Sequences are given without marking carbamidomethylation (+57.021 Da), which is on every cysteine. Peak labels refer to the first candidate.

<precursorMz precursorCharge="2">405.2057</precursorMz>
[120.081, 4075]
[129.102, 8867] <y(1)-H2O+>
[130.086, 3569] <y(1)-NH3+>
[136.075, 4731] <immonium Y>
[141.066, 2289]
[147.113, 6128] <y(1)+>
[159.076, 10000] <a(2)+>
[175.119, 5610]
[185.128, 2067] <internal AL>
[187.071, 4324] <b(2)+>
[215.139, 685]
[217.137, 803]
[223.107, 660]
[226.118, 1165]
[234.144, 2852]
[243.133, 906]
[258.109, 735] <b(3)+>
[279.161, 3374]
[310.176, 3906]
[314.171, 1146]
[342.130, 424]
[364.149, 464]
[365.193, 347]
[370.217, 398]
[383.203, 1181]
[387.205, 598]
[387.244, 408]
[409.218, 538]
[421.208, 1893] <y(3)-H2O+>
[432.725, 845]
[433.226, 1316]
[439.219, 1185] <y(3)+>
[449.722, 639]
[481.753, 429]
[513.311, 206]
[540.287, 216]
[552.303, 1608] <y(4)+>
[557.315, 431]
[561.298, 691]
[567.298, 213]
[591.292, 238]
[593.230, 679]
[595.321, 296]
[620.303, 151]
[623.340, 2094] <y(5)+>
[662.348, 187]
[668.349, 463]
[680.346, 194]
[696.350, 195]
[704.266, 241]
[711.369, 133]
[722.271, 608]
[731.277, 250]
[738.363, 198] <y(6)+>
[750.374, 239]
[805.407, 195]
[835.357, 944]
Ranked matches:
#1 ADALYEK - 75%
#2 ADALEYK - 20%

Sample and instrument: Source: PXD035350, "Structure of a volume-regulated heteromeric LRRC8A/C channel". Organisms in this study: Homo sapiens and Mus musculus. Cleaved with trypsin. Measured on Orbitrap Exploris 480.